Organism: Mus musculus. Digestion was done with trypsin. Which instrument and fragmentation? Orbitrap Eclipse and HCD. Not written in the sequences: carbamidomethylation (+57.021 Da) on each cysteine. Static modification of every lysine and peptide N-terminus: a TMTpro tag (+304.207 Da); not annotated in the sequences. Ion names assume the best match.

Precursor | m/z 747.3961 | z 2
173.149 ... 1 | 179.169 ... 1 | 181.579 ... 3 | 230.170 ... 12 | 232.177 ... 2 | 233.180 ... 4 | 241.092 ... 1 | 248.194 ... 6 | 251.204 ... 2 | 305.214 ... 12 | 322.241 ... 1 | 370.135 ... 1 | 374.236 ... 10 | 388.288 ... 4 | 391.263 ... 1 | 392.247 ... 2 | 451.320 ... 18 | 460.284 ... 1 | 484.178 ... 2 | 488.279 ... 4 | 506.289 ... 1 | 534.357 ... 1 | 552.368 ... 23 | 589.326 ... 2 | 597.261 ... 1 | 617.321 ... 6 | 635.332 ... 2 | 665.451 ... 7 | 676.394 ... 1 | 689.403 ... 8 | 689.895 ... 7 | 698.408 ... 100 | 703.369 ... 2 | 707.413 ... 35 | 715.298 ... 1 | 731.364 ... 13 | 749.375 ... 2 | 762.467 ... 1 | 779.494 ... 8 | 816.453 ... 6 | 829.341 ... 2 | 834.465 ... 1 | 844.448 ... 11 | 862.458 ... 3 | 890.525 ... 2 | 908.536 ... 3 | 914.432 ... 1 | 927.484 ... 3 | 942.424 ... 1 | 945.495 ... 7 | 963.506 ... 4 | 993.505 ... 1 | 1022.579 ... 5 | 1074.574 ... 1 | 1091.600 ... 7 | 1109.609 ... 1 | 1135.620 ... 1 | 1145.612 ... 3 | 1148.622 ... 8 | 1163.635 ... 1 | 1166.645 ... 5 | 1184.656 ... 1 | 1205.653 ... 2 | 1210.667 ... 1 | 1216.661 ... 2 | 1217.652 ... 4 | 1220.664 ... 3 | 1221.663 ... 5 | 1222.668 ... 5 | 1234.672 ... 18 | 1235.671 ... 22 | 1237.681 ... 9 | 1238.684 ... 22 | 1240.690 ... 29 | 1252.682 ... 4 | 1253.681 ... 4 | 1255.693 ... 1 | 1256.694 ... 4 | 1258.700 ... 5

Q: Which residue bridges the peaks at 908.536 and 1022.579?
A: Subtraction gives 114.043, which matches the residue mass of asparagine (N) (114.043).

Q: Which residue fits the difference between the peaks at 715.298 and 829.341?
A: The two peaks differ by 114.043; this matches asparagine (N), residue mass 114.043.

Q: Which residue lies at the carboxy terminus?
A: K = lysine.

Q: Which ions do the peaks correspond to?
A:
| m/z | ion |
|---|---|
| 451.32 | y1+ |
| 552.37 | y2+ |
| 665.45 | y3+ |
| 779.49 | y4+ |
| 908.54 | y5+ |
| 1022.58 | y6+ |
| 715.30 | b3+ |
| 829.34 | b4+ |
| 942.42 | b5+ |
| 534.36 | y2-H2O+ |
| 762.47 | y4-NH3+ |
| 890.53 | y5-H2O+ |
| 488.28 | b2-H3PO4+ |
| 617.32 | b3-H3PO4+ |
| 731.36 | b4-H3PO4+ |
| 844.45 | b5-H3PO4+ |
| 945.50 | b6-H3PO4+ |
| 914.43 | a5+ |
| 698.41 | parent-H3PO4++ |
| 305.21 | whole tag |

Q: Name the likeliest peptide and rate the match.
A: S(ph)NENITK (confidence 0.99)

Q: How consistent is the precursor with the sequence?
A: With a calculated m/z of 747.3965, the error comes to -0.5 ppm.

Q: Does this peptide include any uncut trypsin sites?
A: No site was missed.

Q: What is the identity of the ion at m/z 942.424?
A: The ion observed at m/z 942.424 is b5+. It represents the first 5 residues (SNENI), charge 1+.

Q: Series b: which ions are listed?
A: b3, b4 and b5.